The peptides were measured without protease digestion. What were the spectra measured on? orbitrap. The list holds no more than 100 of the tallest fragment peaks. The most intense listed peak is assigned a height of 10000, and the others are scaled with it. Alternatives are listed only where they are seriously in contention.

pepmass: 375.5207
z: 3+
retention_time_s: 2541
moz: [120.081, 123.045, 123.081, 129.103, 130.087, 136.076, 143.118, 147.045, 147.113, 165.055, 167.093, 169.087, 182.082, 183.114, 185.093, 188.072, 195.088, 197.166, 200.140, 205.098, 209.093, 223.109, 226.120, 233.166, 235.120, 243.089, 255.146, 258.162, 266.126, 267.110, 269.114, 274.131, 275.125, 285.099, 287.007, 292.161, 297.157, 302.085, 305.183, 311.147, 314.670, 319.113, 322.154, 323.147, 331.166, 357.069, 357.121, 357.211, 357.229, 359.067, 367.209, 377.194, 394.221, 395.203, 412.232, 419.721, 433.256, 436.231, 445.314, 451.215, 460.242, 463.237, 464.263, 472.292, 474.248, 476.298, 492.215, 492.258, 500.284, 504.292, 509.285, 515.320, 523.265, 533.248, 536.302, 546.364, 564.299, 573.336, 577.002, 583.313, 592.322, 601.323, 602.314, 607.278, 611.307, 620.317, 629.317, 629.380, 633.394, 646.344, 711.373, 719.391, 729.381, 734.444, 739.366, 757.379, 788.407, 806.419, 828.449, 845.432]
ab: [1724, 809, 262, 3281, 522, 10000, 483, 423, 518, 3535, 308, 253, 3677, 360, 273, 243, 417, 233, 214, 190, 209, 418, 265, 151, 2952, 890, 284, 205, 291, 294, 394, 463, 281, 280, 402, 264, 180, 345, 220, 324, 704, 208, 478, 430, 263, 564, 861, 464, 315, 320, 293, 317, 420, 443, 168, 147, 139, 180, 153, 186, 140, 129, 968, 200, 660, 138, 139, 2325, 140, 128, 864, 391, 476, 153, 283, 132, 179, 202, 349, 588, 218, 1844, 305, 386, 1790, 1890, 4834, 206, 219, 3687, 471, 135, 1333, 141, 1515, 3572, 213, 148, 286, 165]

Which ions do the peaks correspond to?
imm(Y) = 136.08, internal GH-CO = 167.09, y(1) = 182.08, internal PS = 185.09, internal GH = 195.09, b(2) = 235.12, internal HQ = 266.13, y(2) = 269.11, b(3) = 322.15, internal GHQ = 323.15, internal SLGH = 395.20, b(8)-H2O^2+ = 419.72, internal LGHQ = 436.23, b(9)-H2O^2+ = 463.24, a(5) = 464.26, b(5)-H2O = 474.25, b(5) = 492.26, a(6) = 601.32, b(6)-H2O = 611.31, internal PSLGHQ = 620.32, b(6) = 629.32, a(7) = 729.38, b(7)-H2O = 739.37, b(7) = 757.38

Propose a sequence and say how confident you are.
HPSLGHQVSY
Estimated confidence: firm

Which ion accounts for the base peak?
m/z 136.076 is assigned as imm(Y), that is, the immonium ion of tyrosine.

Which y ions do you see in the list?
y1 and y2.

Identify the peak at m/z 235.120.
m/z 235.120 = b(2); the first 2 residues (HP), charge 1+.

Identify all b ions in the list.
b2, b3, b5, b6 and b7.